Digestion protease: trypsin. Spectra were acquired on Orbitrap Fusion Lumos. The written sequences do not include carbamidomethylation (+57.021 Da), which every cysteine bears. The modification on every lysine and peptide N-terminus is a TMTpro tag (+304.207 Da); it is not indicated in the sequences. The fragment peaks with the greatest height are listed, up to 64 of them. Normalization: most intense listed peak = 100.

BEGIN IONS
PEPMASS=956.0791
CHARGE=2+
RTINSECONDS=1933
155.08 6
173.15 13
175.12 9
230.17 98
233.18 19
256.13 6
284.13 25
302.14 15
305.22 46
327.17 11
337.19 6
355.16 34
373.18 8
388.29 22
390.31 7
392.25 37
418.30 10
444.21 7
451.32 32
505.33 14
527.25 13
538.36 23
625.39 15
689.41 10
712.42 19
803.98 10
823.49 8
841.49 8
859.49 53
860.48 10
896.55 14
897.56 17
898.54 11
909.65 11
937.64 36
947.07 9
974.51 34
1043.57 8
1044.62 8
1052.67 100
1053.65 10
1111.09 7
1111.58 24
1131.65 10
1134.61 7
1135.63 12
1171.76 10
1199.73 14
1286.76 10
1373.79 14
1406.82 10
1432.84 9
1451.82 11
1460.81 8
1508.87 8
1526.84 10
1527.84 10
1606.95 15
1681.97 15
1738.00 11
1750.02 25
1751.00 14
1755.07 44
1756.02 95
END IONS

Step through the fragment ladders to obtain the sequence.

Precursor (2+) at m/z 956.0791: neutral mass 1910.144 Da.

y ladder from the C-terminus, baseline water + proton = 19.018:
y1 451.32: +432.30 = K(+304.21)
y2 538.36: +87.04 = S
y3 625.39: +87.03 = S
y4 712.42: +87.03 = S
y5 859.49: +147.07 = F
y6 974.51: +115.02 = D
y7 1406.82: +432.31 = K(+304.21)
Interval from the last y ion to the full peptide (MH+): 504.33 = tentatively L/I + S, or T + V, after taking off the terminal +304.21, order unknown

b-ion series, N-terminus onward, starting at 1.007 (a proton):
b1 392.25: +391.24 = S with the terminal +304.21
b2 505.33: +113.08 = L/I
b3 937.64: +432.31 = K(+304.21)
b4 1052.67: +115.03 = D
b5 1199.73: +147.06 = F
b6 1286.76: +87.03 = S
b7 1373.79: +87.03 = S
b8 1460.81: +87.02 = S
(MH+ - H2O) less the final b ion: 432.33 = K(+304.21)

The matched peptide is SLKDFSSSK, calculated mass 1910.129 Da. Telling L from I takes more than these masses.

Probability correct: 99%
Fragment assignments:
1052.67	b4
859.49	y5
305.22	whole tag
392.25	b1
937.64	b3
974.51	y6
451.32	y1
538.36	y2
712.42	y4
625.39	y3
1199.73	b5
1373.79	b7
505.33	b2
909.65	a3
1286.76	b6
1406.82	y7
1432.84	a8
947.07	prec-18^2
1460.81	b8